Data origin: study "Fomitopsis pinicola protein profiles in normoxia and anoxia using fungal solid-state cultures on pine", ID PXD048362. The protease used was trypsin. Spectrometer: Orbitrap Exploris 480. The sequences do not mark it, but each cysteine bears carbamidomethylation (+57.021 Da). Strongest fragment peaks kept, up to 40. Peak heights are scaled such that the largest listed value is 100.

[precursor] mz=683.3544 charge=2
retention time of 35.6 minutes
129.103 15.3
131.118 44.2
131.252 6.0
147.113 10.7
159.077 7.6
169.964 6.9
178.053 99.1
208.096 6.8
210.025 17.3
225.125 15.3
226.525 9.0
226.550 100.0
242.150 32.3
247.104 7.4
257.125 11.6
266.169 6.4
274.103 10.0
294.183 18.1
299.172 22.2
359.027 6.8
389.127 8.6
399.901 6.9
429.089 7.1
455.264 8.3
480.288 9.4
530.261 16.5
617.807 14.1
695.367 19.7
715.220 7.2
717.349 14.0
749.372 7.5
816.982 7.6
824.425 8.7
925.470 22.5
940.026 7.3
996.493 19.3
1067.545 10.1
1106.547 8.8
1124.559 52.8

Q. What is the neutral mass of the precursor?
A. The calculation (m/z − 1.00728) × 2 returns 1364.694 Da.

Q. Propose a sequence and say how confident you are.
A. LQGAATESGASVFK (99%)

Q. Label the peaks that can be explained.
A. y1-H2O 129.10, y1 147.11, b2-NH3 225.13, b2 242.15, internal QGA 257.13, internal ESG 274.10, y2 294.18, b3 299.17, y4 480.29, y13-H2O 2+ 617.81, y7 695.37, y8 824.43, y9 925.47, y10 996.49, y11 1067.55, y12-H2O 1106.55, y12 1124.56

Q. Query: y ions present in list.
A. y1, y2, y4, y7, y8, y9, y10, y11 and y12.